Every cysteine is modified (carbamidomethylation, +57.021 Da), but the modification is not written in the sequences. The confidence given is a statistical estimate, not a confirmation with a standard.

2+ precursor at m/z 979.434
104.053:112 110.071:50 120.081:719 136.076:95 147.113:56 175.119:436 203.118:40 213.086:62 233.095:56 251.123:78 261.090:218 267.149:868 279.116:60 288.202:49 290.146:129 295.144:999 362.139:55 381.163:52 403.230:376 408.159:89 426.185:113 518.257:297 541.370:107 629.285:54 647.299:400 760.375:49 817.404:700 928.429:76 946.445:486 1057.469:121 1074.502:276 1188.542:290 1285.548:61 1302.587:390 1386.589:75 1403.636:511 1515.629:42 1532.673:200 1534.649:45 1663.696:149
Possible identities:
- FFMETNNQEGIEDLDR - 99%
Mods: none
Monoisotopic mass: 1956.8524 Da
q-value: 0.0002
Protein match: Actinodin2 (and2, A9JRX1)
Position in protein: 67-82
Species: Danio rerio
Annotation:
104.053 112 imm M
110.071 50 unassigned
120.081 719 imm F
136.076 95 unassigned
147.113 56 unassigned
175.119 436 y1
203.118 40 unassigned
213.086 62 unassigned
233.095 56 internal-ME-CO
251.123 78 internal-FM-CO
261.090 218 internal-ME
267.149 868 a2
279.116 60 internal-FM
288.202 49 unassigned
290.146 129 y2
295.144 999 b2
362.139 55 internal-MET
381.163 52 unassigned
403.230 376 y3
408.159 89 internal-FME
426.185 113 b3
518.257 297 y4
541.370 107 unassigned
629.285 54 y5-H2O
647.299 400 y5
760.375 49 y6
817.404 700 y7
928.429 76 y8-H2O
946.445 486 y8
1057.469 121 y9-NH3
1074.502 276 y9
1188.542 290 y10
1285.548 61 unassigned
1302.587 390 y11
1386.589 75 unassigned
1403.636 511 y12
1515.629 42 unassigned
1532.673 200 y13
1534.649 45 unassigned
1663.696 149 unassigned

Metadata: The sample was prepared from Danio rerio. Recorded for this sample: material: larval heads. Protease: trypsin. The mass spectrometer used for acquisition was Q Exactive. Multiply charged fragments may be listed at their singly charged m/z, since the data were charge-deconvoluted.